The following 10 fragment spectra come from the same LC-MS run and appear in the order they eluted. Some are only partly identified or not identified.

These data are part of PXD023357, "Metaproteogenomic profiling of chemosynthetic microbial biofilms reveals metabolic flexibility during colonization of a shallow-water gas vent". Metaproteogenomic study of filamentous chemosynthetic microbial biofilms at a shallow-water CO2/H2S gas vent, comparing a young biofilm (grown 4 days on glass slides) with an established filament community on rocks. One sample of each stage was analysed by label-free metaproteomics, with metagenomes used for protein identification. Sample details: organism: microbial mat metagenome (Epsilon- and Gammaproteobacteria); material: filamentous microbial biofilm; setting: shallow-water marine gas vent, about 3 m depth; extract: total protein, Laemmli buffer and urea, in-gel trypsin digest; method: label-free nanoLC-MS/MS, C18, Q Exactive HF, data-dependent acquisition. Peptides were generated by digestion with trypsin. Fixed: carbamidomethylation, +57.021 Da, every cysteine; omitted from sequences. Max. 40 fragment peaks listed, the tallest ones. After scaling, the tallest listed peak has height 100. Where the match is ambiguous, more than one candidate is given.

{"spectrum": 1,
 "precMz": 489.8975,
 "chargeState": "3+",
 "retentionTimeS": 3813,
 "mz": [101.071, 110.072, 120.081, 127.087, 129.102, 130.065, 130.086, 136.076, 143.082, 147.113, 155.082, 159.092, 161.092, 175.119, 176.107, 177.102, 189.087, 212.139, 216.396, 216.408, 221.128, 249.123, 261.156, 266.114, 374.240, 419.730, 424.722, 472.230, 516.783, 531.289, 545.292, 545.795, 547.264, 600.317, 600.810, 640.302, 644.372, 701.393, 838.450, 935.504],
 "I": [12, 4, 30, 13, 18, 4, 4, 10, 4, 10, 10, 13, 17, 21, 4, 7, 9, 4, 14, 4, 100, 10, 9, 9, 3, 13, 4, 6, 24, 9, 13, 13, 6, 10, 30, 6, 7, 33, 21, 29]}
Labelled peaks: nothing assigned
Candidates: no reliable match
Observed mass: 1466.671 Da

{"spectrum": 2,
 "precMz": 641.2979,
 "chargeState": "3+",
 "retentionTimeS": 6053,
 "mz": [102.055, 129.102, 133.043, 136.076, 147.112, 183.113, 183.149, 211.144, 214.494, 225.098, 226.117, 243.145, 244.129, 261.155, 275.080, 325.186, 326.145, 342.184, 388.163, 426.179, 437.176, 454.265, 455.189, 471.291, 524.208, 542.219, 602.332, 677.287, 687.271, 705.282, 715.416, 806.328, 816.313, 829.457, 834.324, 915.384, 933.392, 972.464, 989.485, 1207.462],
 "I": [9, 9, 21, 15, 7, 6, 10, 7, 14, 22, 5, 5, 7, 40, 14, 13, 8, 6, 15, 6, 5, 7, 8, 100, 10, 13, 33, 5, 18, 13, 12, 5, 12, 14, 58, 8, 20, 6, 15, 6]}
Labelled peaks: 147.112 (y1+ +K), 261.155 (y2+ +N), 471.291 (y4+ +PI), 602.332 (y5+ +M), 715.416 (y6+ +L), 225.098 (b2+ +SH), 326.145 (b3+ +T), 455.189 (b4+ +E), 542.219 (b5+ +S), 705.282 (b6+ +Y), 1207.462 (b10+), 129.102 (y1-H2O+), 243.145 (y2-H2O+), 244.129 (y2-NH3+), 454.265 (y4-NH3+), 972.464 (y8-H2O+), 437.176 (b4-H2O+), 524.208 (b5-H2O+), 687.271 (b6-H2O+), 816.313 (b7-NH3+), 915.384 (b8-NH3+), 677.287 (a6+), 183.149 (internal PI-CO), 211.144 (internal PI), 325.186 (internal PIN), 342.184 (internal LMP), 388.163 (internal QVC), 102.055 (imm(E)), 133.043 (imm(C(cam))), 136.076 (imm(Y))
Candidates:
  SHTESYQVCS(fo)LMPINK (highly likely)
Bonds covered: 10 of 15
Observed mass: 1920.872 Da
Order not shown by the fragments: S1-H2, Q7-S10, P13-I14

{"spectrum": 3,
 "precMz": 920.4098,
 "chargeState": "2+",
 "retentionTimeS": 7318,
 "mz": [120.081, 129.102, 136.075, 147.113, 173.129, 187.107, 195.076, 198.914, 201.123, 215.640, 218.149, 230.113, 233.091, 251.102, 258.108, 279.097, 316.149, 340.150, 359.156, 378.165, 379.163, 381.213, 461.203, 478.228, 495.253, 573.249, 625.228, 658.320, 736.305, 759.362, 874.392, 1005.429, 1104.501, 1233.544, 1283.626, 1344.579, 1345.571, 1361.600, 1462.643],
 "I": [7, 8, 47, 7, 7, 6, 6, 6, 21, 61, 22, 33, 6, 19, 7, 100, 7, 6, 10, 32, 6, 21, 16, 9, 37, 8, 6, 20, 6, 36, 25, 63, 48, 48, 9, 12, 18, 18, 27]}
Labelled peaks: nothing assigned
Candidates: unidentified
Observed mass: 1838.805 Da

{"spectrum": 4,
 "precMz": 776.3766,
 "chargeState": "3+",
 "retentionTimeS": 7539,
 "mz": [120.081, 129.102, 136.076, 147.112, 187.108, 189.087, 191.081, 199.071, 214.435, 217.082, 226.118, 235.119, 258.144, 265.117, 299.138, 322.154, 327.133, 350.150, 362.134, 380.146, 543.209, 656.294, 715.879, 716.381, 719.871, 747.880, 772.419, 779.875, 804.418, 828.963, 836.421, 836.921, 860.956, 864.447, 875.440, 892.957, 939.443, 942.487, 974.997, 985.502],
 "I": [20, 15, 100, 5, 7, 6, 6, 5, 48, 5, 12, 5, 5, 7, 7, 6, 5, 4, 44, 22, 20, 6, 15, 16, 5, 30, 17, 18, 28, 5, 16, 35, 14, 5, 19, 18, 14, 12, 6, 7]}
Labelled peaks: 939.443 (y7+), 779.875 (y14++), 836.421 (y15++ +I), 892.957 (y16++ +I), 217.082 (b2+ +DT), 380.146 (b3+ +Y), 543.209 (b4+ +Y), 656.294 (b5+ +I), 199.071 (b2-H2O+), 362.134 (b3-H2O+), 189.087 (a2+), 226.118 (internal AGP), 235.119 (internal PH), 258.144 (internal GTV), 265.117 (internal TY), 299.138 (internal YY-CO), 327.133 (internal YY), 136.076 (imm(Y))
Candidates:
  DTYYIIGTVAGPHPYPM(diox)MIR (less likely)
  DTYYIIGTVAGPHPYPMM(diox)IR (less likely)
Positional isomers that this scan does not fully resolve.
Observed mass: 2326.108 Da

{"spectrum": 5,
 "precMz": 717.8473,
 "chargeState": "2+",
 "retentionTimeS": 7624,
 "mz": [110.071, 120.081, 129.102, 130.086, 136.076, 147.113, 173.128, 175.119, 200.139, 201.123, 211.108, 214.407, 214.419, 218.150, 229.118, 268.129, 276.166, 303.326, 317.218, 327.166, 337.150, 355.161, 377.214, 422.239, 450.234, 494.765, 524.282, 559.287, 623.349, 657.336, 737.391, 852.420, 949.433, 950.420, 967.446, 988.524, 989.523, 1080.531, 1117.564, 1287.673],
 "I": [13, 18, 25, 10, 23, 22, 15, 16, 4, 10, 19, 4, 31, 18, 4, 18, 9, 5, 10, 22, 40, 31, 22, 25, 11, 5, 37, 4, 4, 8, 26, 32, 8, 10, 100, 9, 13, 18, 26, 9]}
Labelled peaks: 175.119 (y1+ +R), 276.166 (y2+ +T), 377.214 (y3+ +T), 524.282 (y4+ +F), 623.349 (y5+ +V), 737.391 (y6+ +N), 852.420 (y7+ +D), 967.446 (y8+ +D), 1080.531 (y9+ +I), 211.108 (b2+ +LN(-nh3)), 268.129 (b3+ +G), 355.161 (b4+ +S), 949.433 (y8-H2O+), 950.420 (y8-NH3+), 337.150 (b4-H2O+), 450.234 (b5-H2O+), 327.166 (a4+), 173.128 (internal SI-CO), 201.123 (internal SI), 229.118 (internal ID), 120.081 (imm(F))
Candidates:
  LN(-nh3)GSIDDNVFTTR (more likely than not)
Observed mass: 1433.680 Da

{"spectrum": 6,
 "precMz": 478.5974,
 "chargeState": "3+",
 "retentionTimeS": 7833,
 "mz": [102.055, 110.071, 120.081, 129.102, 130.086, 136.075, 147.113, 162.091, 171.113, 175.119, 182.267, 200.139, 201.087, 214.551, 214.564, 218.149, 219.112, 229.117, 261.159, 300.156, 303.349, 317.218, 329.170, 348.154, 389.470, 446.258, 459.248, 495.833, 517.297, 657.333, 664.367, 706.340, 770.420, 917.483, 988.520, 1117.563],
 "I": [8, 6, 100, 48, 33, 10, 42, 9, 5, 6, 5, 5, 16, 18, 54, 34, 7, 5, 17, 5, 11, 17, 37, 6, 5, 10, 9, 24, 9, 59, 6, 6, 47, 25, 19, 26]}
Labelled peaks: 147.113 (y1+ +K), 218.149 (y2+ +A), 317.218 (y3+ +V), 446.258 (y4+ +E), 517.297 (y5+ +A), 664.367 (y6+ +F), 657.333 (b5+), 329.170 (b5++), 770.420 (b6+ +L), 917.483 (b7+ +F), 459.248 (b7++), 988.520 (b8+ +A), 1117.563 (b9+ +E), 129.102 (y1-H2O+), 130.086 (y1-NH3+), 200.139 (y2-H2O+), 261.159 (a2+), 171.113 (internal VA), 201.087 (internal AE), 219.112 (internal FA), 229.117 (internal DL), 300.156 (internal AEV), 348.154 (internal FAE), 102.055 (imm(E)), 120.081 (imm(F)), 136.075 (imm(Y))
Candidates:
  (+26)-VYRPDLFAEVAK (more likely than not)
Observed mass: 1432.770 Da

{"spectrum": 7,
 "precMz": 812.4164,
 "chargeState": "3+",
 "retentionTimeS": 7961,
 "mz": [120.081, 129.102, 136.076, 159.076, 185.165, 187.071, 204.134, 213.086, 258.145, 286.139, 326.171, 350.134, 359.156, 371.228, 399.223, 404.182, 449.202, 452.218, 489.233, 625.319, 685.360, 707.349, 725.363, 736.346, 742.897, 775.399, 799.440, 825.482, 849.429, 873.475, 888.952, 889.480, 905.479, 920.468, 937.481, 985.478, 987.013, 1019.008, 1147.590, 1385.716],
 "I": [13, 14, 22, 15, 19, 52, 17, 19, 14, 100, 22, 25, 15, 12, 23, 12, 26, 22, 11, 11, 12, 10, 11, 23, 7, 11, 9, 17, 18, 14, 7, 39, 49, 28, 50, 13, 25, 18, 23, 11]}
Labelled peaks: 204.134 (y2+ +GK), 452.218 (y4+ +TM(ox)), 889.480 (y8+), 725.363 (y12++), 888.952 (y15++ +DIV), 937.481 (y16++ +P), 1019.008 (y17++ +Y), 187.071 (b2+ +GE), 286.139 (b3+ +V), 399.223 (b4+ +I), 129.102 (y1-H2O+), 775.399 (y7-NH3+), 825.482 (y8-CH4SO+), 1385.716 (y12-CH4SO+), 905.479 (y16-CH4SO++), 987.013 (y17-CH4SO++), 159.076 (a2+), 258.145 (a3+), 371.228 (a4+), 213.086 (internal PD), 326.171 (internal PDI), 489.233 (internal IYPD), 120.081 (imm(F)), 136.076 (imm(Y))
Candidates:
  GEVIYPDIVM(diox)IFHPQVITM(ox)GK (about even)
Observed mass: 2434.227 Da

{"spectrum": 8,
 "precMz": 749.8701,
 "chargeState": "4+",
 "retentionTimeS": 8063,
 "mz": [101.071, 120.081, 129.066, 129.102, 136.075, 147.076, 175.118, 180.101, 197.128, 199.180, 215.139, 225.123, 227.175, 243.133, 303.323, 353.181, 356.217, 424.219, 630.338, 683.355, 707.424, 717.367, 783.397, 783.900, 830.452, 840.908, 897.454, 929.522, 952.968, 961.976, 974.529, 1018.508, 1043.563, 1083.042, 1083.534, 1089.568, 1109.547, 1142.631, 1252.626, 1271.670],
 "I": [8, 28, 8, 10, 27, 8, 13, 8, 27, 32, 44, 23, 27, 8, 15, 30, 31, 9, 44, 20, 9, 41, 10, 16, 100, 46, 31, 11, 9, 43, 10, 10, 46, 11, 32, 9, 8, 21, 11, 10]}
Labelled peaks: 175.118 (y1+ +R), 974.529 (y8+), 1089.568 (y9+ +D), 1252.626 (y10+ +Y), 683.355 (y11++ +I), 215.139 (b2+ +TL), 197.128 (b2-H2O+), 136.075 (imm(Y))
Candidates:
  TLQ(deam)AELLDIDIDCEIYDKNDSLNKR via the M+1 peak (highly likely)
Bonds covered: 6 of 24
Observed mass: 2995.451 Da (M+1 peak)
Order not shown by the fragments: T1-L2, Q3-E14, K18-K24

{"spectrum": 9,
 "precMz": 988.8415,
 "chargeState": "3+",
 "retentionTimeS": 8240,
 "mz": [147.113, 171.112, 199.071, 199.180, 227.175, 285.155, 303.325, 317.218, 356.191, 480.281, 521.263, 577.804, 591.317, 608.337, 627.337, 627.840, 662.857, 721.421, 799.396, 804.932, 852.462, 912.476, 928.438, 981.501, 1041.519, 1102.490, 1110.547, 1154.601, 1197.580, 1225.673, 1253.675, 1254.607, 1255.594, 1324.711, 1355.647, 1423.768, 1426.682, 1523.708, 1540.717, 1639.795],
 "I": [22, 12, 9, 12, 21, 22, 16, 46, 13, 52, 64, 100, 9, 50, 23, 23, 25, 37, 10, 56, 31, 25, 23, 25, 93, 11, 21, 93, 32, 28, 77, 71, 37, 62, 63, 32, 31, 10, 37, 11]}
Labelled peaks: 147.113 (y1+ +K), 317.218 (y3+ +GL), 480.281 (y4+ +Y), 608.337 (y5+ +Q), 721.421 (y6+ +I), 852.462 (y7+ +M), 981.501 (y8+ +E), 1110.547 (y9+ +E), 1197.580 (y10+ +S), 1254.607 (y11+ +G), 1355.647 (y12+ +T), 1426.682 (y13+ +A), 1540.717 (y14+ +N), 1639.795 (y15+ +V), 227.175 (b2+ +II), 799.396 (b7+), 912.476 (b8+ +I), 1041.519 (b9+ +E), 521.263 (b9++), 1154.601 (b10+ +L), 577.804 (b10++), 1253.675 (b11+ +V), 627.337 (b11++), 1324.711 (b12+ +A), 662.857 (b12++), 1423.768 (b13+ +V), 804.932 (b15++ +NA), 591.317 (y5-NH3+), 1523.708 (y14-NH3+), 199.180 (a2+), 1225.673 (a11+), 171.112 (internal VA), 285.155 (internal AVN), 356.191 (internal AVNA), 627.840 (b11++ isotope)
Candidates:
  IIADRDDIELVAVNATGSEEMIQYGLK via the M+1 peak (almost certain)
Bonds covered: 20 of 26
Observed mass: 2963.503 Da (M+1 peak)
Order not shown by the fragments: A3-D7, G25-L26

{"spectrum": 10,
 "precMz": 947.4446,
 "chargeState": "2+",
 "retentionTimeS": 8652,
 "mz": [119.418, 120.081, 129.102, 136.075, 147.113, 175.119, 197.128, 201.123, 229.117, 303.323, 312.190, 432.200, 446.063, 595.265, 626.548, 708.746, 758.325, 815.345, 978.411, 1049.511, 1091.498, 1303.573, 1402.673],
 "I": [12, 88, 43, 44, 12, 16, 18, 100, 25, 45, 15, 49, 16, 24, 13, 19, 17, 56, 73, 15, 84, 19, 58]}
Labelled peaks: 175.119 (y1+ +R), 432.200 (y3+ +PC), 595.265 (y4+ +Y), 758.325 (y5+ +Y), 815.345 (y6+ +G), 978.411 (y7+ +Y), 1091.498 (y8+ +I), 1402.673 (y11+ +PTI), 229.117 (b2+ +DL), 201.123 (a2+), 312.190 (internal PTI), 120.081 (imm(F)), 136.075 (imm(Y))
Candidates:
  DLFDPTIIYGYYPCR via the M+1 peak (highly likely)
Bonds covered: 9 of 14
Observed mass: 1892.875 Da (M+1 peak)
Order not shown by the fragments: D1-L2, F3-D4, P5-I7, P13-C14